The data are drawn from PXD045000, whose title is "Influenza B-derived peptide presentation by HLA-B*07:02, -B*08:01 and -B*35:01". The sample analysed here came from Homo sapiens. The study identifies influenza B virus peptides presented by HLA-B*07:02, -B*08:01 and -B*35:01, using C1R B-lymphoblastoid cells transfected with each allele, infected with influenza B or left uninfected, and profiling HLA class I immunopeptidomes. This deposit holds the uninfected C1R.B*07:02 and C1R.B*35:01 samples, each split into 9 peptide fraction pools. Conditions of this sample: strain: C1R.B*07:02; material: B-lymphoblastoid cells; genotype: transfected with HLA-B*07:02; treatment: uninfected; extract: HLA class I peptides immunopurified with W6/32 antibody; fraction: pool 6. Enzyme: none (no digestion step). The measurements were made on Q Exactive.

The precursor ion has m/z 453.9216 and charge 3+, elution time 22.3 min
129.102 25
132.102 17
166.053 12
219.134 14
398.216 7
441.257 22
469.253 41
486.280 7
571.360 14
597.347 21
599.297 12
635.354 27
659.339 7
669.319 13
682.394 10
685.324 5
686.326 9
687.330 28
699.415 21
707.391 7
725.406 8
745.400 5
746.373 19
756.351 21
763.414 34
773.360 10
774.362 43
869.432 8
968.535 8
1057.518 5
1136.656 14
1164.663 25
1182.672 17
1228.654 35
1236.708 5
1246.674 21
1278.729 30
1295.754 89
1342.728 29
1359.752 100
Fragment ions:
ion	m/z
y1	132.102
y5	635.354
y6	763.414
b4	398.216
b5	469.253
b6	597.347
b7	725.406
b9	968.535
b11	1228.654
y5-CH4SO	571.360
y6-CH4SO	699.415
y6-H2O	745.400
b7-H2O	707.391
b11-CH4SO	1164.663
a5	441.257
precursor	1359.752
Proposed peptide: RPSGAKQSRLM[Oxidation]L (secure, 99%)
PTMs: oxidation on M11
Chemical formula: C56H102N20O17S
Monoisotopic mass: 1358.7453 Da
Mass error: -1.7 ppm
Bond coverage: 6 of 11
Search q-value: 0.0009
Protein match: Ubiquitin carboxyl-terminal hydrolase 37 (USP37, Q86T82)
Protein's organism: Homo sapiens
Measured neutral mass: 1358.743 Da
Order taken from the database: R1-G4, S8-R9, L10-M11